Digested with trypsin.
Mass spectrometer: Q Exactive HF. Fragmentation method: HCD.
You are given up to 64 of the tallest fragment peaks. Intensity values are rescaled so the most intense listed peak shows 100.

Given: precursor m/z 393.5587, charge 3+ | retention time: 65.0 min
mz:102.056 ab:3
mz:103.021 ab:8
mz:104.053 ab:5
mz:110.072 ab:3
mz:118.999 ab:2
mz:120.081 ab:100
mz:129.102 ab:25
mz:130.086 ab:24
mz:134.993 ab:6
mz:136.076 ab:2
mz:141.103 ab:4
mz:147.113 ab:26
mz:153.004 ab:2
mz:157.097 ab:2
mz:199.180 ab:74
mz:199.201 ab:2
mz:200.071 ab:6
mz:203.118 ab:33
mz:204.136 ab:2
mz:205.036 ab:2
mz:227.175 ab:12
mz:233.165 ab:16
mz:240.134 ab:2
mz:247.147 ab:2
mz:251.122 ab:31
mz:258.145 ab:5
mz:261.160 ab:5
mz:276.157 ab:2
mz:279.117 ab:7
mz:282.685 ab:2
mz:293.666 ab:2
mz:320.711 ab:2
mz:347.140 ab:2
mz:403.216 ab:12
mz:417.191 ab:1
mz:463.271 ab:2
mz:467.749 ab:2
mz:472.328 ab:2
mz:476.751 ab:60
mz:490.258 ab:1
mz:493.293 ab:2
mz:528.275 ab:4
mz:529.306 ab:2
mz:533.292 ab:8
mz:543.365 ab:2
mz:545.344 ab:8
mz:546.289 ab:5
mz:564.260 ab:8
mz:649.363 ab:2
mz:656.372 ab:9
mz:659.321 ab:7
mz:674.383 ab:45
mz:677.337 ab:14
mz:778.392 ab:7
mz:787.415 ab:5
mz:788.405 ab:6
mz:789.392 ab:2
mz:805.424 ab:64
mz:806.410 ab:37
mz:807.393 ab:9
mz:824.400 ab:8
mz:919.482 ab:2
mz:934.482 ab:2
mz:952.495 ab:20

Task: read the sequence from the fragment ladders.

In neutral form, the 3+ precursor at m/z 393.5587 has a mass of 1177.654 Da.

Stepping through the y ions from the C-terminus, beginning from water plus a proton (19.018):
y1 147.113: +128.095 = K
y2 276.157: +129.044 = E
y4 545.344: +269.187 = a gap that fits L/I + R (order open)
y5 674.383: +129.039 = E
y6 805.424: +131.041 = M
y7 952.495: +147.071 = F
MH+ exceeds the last y ion by 226.17, corresponding to a mass that would fit L/I + L/I

Putting the steps together: [226.17 Da]FME[269.187 Da]EK. This is not a full sequence.

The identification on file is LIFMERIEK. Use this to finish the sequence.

LI weighs 226.168, for the gap of 226.17.
RI weighs 269.185, for the gap of 269.187.
Calculated mass 1177.653 Da; observed 1177.654 Da.

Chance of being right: 0.99
What each peak is:
102.056 immonium E
104.053 immonium M
120.081 immonium F
129.102 y1-H2O
130.086 y1-NH3
147.113 y1
199.180 a2
227.175 b2
233.165 int(IF-CO)
251.122 int(FM-CO)
258.145 y2-H2O
261.160 int(IF)
276.157 y2
279.117 int(FM)
403.216 y6(2+)
417.191 int(MER)
467.749 y7-H2O(2+)
476.751 y7(2+)
528.275 int(ERIE)
533.292 y8(2+)
545.344 y4
564.260 int(FMER)
656.372 y5-H2O
674.383 y5
787.415 y6-H2O
788.405 y6-NH3
805.424 y6
934.482 y7-H2O
952.495 y7